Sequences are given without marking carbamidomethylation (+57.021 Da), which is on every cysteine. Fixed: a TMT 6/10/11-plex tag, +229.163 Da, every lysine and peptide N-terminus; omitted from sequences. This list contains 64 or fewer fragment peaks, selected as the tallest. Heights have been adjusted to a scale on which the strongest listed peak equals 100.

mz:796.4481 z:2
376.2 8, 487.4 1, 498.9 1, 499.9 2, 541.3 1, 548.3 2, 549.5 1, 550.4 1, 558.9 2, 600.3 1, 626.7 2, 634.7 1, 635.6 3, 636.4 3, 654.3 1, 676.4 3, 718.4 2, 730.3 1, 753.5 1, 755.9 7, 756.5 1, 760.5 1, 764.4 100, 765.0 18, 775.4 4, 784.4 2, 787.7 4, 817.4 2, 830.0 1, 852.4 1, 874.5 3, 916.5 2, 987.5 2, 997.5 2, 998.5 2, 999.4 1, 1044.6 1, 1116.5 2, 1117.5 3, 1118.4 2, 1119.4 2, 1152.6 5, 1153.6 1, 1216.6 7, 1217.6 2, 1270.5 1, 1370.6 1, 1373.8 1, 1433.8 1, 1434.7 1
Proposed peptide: NNM(ox)IVVQGDK [confident]
Error: +0.7 ppm
Explained intensity: 17%
Bonds covered: 5 of 9
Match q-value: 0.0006
Protein: Titin (Ttn, A2ASS6)
Location: 14736-14745
Taxon: Mus musculus
Precursor neutral mass: 1590.882 Da
Order not fixed by the main ion series: N1-I4, G8-D9
Ion assignments: 376.2 (y1), 548.3 (y3), 676.4 (y4), 718.4 (b4), 775.4 (y5), 817.4 (b5), 874.5 (y6), 916.5 (b6), 1044.6 (b7), 1116.5 (y8-H2O), 1216.6 (b9), 1217.6 (b9 13C)

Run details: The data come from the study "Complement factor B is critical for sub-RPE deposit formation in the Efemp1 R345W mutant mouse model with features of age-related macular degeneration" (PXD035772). Origin (species): Mus musculus. Proteolysis: trypsin. Fragmentation by CID; spectra measured on Orbitrap Fusion Lumos. The fragment scans are low resolution (about ±0.5 m/z).